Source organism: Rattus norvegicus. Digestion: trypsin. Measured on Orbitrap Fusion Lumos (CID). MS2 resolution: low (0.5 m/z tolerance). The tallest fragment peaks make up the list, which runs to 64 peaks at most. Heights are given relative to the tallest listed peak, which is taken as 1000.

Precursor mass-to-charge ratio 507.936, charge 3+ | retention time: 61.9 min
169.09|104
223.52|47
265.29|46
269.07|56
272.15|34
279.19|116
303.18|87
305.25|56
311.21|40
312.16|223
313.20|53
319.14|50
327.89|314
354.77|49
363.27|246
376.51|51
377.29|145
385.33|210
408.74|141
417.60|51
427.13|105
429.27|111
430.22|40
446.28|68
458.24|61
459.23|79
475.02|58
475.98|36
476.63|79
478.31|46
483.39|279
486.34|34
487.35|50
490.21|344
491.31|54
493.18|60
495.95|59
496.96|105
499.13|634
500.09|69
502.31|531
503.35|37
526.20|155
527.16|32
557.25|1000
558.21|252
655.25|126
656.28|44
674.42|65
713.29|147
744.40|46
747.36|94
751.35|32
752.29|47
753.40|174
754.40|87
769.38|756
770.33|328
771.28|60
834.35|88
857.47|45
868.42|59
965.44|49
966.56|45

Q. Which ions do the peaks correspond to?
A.
  312.16 y(2)+
  427.13 y(3)+
  526.20 y(4)+
  655.25 y(5)+
  769.38 y(6)+
  385.33 y(6)++
  868.42 y(7)+
  965.44 y(8)+
  483.39 y(8)++
  429.27 b(2)+
  557.25 b(3)+
  279.19 b(3)++
  753.40 b(5)+
  377.29 b(5)++
  499.13 b(7)++
  674.42 b(10)++
  752.29 y(6)-NH3+
  327.89 y(5)++ or b(4)++
  430.22 b(2)+ iso1
  527.16 y(4)+ iso1
  558.21 b(3)+ iso1
  656.28 y(5)+ iso1
  754.40 b(5)+ iso1
  770.33 y(6)+ iso1

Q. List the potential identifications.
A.
1. [TMT6plex]-AQQPVNEVDHR (confident, 99%)

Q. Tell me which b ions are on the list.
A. b2, b3, b5, b7 and b10.

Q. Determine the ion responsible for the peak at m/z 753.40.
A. The ion at m/z 753.40 is b(5)+, corresponding to the first 5 residues (AQQPV), charge 1+.

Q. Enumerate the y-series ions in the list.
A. y2, y3, y4, y5, y6, y7 and y8.